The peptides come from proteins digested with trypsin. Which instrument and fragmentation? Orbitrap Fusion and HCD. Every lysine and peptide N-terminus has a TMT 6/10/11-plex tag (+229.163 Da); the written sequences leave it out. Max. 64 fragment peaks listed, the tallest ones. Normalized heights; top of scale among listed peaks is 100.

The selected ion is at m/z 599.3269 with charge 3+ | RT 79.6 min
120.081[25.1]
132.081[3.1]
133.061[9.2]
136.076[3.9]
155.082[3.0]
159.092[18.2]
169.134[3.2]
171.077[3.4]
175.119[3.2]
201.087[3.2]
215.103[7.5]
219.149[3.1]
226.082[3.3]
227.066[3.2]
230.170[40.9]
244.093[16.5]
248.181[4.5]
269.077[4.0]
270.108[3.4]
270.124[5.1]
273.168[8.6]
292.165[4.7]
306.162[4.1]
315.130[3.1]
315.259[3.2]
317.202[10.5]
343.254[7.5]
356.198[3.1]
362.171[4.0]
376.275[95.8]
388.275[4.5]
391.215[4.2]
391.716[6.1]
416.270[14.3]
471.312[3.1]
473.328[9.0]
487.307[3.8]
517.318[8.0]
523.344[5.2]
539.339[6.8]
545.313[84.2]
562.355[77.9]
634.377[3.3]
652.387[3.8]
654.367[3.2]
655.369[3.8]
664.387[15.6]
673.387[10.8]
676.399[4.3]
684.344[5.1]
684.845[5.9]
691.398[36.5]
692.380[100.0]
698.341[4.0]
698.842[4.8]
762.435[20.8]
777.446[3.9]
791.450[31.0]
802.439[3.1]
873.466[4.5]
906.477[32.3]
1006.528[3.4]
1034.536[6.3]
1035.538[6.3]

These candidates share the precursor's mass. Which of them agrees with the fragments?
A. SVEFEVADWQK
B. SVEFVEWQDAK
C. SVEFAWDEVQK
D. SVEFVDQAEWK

D = SVEFVDQAEWK. Matches among the b and y ions: 5 for A, 6 for B, 5 for C and 11 for D.

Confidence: high, 99%
Peak labels:
376.275  y1
562.355  y2
691.398  y3
762.435  y4
317.202  b1
416.270  b2
545.313  b3
692.380  b4
791.450  b5
906.477  b6
1034.536  b7
273.168  y2-NH3²⁺
673.387  y3-H2O
873.466  y5-NH3
388.275  a2
517.318  a3
664.387  a4
201.087  internal-AE
215.103  internal-VD
244.093  internal-DQ
315.130  internal-DQA
362.171  internal-FVD
120.081  imm. F
159.092  imm. W
230.170  cleaved tag
1035.538  b7 13C